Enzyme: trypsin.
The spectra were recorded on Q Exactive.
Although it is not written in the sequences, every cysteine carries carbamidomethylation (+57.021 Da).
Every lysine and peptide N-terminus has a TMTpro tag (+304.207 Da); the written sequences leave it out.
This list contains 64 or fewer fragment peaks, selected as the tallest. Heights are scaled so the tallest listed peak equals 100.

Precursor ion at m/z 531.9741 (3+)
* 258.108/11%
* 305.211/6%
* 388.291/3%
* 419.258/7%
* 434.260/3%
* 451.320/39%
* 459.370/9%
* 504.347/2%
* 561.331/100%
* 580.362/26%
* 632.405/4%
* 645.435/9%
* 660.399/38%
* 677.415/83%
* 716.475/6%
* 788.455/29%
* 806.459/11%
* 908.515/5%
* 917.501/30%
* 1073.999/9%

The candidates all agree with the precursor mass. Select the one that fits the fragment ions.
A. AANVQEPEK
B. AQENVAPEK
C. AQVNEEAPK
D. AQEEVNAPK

Select A (AANVQEPEK). Matched b and y ions stand at 8 for A, 4 for B, 1 for C and 1 for D.

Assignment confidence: firm
Assigned peaks:
  258.108 QE internal
  451.320 y1
  561.331 b3
  580.362 y2
  632.405 a4
  660.399 b4
  677.415 y3
  788.455 b5
  806.459 y4
  917.501 b6